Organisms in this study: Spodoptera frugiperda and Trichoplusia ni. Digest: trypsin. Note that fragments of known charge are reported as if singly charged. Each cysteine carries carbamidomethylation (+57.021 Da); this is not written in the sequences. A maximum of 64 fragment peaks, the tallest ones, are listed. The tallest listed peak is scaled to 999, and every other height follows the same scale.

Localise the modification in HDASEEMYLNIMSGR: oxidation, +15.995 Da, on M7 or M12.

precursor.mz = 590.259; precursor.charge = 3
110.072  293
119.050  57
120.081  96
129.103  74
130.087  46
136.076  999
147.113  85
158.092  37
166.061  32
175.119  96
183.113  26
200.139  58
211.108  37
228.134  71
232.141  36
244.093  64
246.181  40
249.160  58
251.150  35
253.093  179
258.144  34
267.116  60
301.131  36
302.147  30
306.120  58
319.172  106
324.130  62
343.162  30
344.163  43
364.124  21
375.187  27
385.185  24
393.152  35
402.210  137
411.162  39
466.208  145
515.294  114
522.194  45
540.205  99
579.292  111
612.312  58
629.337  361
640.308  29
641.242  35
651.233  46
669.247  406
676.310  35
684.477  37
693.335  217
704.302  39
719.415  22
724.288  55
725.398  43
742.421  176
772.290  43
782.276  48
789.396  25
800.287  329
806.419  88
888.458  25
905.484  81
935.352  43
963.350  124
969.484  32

The site is M12, and the peptide is written HDASEEMYLNIM[Oxidation]SGR. The observation of y4 at 466.208, y6 at 693.335 and b7 at 800.287 is consistent with M12 and inconsistent with M7.

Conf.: 0.99
Annotation: {"136.076": "imm. Y", "669.247": "b6", "629.337": "y6-CH4SO", "800.287": "b7", "110.072": "imm. H", "693.335": "y6", "253.093": "b2", "742.421": "y7-CH4SO", "466.208": "y4", "402.210": "y4-CH4SO", "963.350": "b8", "515.294": "y5-CH4SO", "579.292": "y5", "319.172": "y3", "540.205": "b5", "175.119": "y1", "806.419": "y7", "905.484": "y8-CH4SO", "228.134": "internal-LN", "324.130": "b3", "306.120": "b3-H2O", "200.139": "internal-LN-CO", "782.276": "b7-H2O", "651.233": "b6-H2O", "522.194": "b5-H2O", "772.290": "a7", "935.352": "a8", "411.162": "b4", "158.092": "y1-NH3", "232.141": "y2", "393.152": "b4-H2O", "676.310": "y6-NH3", "969.484": "y8", "302.147": "y3-NH3", "789.396": "y7-NH3"}